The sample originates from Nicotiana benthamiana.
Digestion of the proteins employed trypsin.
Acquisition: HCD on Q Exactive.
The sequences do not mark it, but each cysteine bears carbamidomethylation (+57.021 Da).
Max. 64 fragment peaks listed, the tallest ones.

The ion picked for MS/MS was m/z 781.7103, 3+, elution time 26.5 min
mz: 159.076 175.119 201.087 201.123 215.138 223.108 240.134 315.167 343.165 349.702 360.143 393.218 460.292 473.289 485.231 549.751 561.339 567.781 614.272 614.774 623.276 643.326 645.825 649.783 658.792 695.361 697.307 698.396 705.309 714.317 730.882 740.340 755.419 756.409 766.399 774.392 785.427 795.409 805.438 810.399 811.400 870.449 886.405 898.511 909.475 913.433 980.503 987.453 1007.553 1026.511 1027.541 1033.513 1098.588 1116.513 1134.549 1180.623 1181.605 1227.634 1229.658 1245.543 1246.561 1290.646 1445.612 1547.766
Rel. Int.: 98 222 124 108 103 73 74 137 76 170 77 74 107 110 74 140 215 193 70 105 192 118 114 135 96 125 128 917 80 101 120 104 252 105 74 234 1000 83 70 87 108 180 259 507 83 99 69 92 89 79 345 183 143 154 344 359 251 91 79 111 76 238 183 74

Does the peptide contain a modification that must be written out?
No, there is none to report.

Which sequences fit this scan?
FSHLDSAQTEEAEISPQVQAR, 0.99

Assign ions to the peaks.
y1 (175.119), y4 (473.289), y6 (698.396), y6^2 (349.702), y7 (785.427), y7^2 (393.218), y8 (898.511), y9 (1027.541), y10 (1098.588), y11 (1227.634), b8 (886.405), b9 (987.453), b10 (1116.513), b11 (1245.543), b11^2 (623.276), b12^2 (658.792), b13 (1445.612), b7-H2O (740.340), b9-H2O^2 (485.231), b10-H2O^2 (549.751), b11-H2O^2 (614.272), b12-H2O^2 (649.783), b13-H2O^2 (714.317), SA internal (159.076), EA internal (201.087), IS internal (201.123), TEE internal (360.143), b11-H2O^2 iso1 (614.774)

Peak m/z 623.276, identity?
The signal at m/z 623.276 corresponds to b11^2, namely the first 11 residues (FSHLDSAQTEE), charge 2+.